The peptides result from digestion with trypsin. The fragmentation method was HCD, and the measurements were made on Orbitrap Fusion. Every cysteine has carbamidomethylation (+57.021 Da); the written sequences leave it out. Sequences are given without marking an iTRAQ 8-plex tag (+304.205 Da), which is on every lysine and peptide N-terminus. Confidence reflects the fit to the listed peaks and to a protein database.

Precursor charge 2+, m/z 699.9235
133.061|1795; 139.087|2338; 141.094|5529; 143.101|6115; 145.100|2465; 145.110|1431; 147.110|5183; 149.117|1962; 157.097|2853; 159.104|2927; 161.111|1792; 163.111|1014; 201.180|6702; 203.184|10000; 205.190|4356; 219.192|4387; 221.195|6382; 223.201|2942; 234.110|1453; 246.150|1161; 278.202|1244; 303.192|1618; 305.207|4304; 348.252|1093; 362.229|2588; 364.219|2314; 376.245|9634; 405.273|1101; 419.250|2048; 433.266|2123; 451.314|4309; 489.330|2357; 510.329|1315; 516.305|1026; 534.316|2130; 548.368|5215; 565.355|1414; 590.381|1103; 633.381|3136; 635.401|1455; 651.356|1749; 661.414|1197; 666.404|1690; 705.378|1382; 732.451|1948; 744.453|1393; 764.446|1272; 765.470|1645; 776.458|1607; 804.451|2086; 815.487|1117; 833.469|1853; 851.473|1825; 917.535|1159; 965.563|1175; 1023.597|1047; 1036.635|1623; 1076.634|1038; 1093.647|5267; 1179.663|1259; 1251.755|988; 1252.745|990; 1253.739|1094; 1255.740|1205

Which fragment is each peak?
{"b(1)+": 376.245, "y(2)+": 548.368, "y(1)+": 451.314, "b(6)-H2O+": 833.469, "b(6)+": 851.473, "b(4)+": 651.356, "y(3)+": 635.401, "b(5)+": 764.446, "a(1)+": 348.252, "y(7)+": 1023.597}

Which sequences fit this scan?
ASTSLSPK
Confidence in the match: confident, 98%
Next best: none close